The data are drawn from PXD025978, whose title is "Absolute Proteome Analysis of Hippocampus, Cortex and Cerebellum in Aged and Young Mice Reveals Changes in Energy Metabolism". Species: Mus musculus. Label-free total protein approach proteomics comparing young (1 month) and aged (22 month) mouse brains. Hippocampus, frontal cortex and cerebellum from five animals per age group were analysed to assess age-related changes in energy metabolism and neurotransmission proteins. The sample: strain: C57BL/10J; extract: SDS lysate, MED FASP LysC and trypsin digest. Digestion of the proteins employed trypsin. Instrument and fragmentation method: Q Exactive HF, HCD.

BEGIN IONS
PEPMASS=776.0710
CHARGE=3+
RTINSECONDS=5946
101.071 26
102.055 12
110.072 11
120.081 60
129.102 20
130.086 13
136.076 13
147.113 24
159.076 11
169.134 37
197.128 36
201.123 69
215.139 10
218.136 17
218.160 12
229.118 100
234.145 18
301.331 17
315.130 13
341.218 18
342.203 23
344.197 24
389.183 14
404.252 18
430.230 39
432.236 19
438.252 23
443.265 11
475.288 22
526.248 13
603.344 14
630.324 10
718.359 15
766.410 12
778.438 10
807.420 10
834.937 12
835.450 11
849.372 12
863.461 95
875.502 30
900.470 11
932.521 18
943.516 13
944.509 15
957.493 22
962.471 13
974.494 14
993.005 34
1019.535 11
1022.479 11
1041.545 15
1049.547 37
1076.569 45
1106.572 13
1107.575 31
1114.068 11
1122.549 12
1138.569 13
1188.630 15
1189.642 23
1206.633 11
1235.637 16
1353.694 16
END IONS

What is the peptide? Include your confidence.
VELANMNRLFFQPYQAGLSK - very high, 99%

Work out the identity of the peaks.
immonium Q: 101.071
immonium E: 102.055
immonium F: 120.081
y1-H2O: 129.102
y1-NH3: 130.086
immonium Y: 136.076
y1: 147.113
a2: 201.123
b2: 229.118
y2: 234.145
b3: 342.203
int QPY: 389.183
y4: 404.252
y8++: 432.236
y5: 475.288
y6: 603.344
int PYQAGL: 630.324
y7: 766.410
y14++: 834.937
y8: 863.461
y15++: 900.470
y16++: 957.493
y9-NH3: 974.494
y17++: 993.005
b9: 1041.545
y18++: 1049.547
y19++: 1114.068
b10: 1188.630

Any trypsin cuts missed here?
The number of missed sites is 1: after R8.